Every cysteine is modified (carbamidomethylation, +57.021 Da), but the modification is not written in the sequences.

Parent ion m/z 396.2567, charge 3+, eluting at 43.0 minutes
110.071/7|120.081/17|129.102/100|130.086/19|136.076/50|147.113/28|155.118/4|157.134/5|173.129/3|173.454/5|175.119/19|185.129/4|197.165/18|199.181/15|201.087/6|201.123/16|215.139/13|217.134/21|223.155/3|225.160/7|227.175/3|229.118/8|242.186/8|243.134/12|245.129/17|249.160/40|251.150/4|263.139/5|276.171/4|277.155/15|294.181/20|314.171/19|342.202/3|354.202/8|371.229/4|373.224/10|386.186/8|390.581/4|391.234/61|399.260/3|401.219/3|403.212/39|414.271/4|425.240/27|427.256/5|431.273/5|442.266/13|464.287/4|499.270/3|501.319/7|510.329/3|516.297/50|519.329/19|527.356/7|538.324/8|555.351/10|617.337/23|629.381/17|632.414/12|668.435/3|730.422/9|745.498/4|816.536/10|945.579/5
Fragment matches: 147.113 y(1) +K; 294.181 y(2) +F; 391.234 y(3) +P; 519.329 y(4) +K; 632.414 y(5) +I; 745.498 y(6) +I; 816.536 y(7) +A; 945.579 y(8) +E; 242.186 b(2) +KI; 371.229 b(3) +E; 442.266 b(4) +A; 555.351 b(5) +I; 668.435 b(6) +I; 129.102 y(1)-H2O; 130.086 y(1)-NH3; 276.171 y(2)-H2O; 277.155 y(2)-NH3; 373.224 y(3)-H2O; 501.319 y(4)-H2O; 464.287 y(8)-H2O²⁺; 225.160 b(2)-NH3; 354.202 b(3)-NH3; 425.240 b(4)-NH3; 538.324 b(5)-NH3; 414.271 a(4); 527.356 a(5); 390.581 precursor-NH3³⁺; 314.171 internal IEA; 427.256 internal IEAI; 120.081 imm(F)
Candidate: KIEAIIKPFK
Certainty: 99%
Chemical formula: C58H99N13O13
Bond coverage: 8 of 9
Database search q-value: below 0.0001
Observed mass: 1185.748 Da
Order taken from the database: K1-I2
Probable second peptide in the scan: LIDLIGEAGKR, charge 3, m/z 395.57; its peaks: 175.119 y(1); 227.175 b(2); 342.202 b(3); 431.273 y(4); 617.337 y(6); 730.422 y(7)

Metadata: Species listed for the study: Sulfurospirillum multivorans and Sulfurospirillum cavolei NBRC 109482. Conditions of this sample: material: cells; extract: crude extract, short SDS gel cleanup. Digestion: trypsin. Tandem mass spectra were obtained on Orbitrap Fusion by means of HCD fragmentation.